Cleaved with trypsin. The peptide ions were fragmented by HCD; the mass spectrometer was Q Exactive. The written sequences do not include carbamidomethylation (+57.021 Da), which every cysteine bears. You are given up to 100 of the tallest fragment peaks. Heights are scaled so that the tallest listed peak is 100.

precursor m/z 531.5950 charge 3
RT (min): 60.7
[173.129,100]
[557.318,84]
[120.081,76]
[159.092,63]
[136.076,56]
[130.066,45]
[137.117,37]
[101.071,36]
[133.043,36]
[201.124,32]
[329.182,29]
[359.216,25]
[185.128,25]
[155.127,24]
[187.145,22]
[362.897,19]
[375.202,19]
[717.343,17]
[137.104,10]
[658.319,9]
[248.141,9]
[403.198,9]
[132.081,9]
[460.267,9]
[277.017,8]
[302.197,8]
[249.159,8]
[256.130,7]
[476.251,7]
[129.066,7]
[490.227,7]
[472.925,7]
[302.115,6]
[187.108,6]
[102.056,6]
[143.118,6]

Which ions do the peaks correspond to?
{"173.129": "a2", "557.318": "y5", "120.081": "immonium F", "159.092": "immonium W", "137.117": "y1-H2O", "101.071": "immonium Q", "133.043": "immonium C(cam)", "201.124": "b2", "329.182": "b3", "359.216": "y3", "155.127": "y1", "375.202": "int(QFV)", "717.343": "y6", "403.198": "int(PTGF)", "460.267": "y4", "302.197": "y2", "256.130": "int(PTG)", "476.251": "b4", "490.227": "int(QFVD)", "302.115": "int(DW)"}

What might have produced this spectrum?
* SIQFVDWCPTGFK[+8.0142] [high, 99%]

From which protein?
Tubulin alpha-1B chain (TUBA1B, P68363, Homo sapiens), residues 340 to 352; it is shared, with other genes numbering 1.

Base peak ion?
The peak at m/z 173.129 is a2: the first 2 residues (SI), charge 1+, minus CO.

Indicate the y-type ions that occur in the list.
y1, y2, y3, y4, y5 and y6.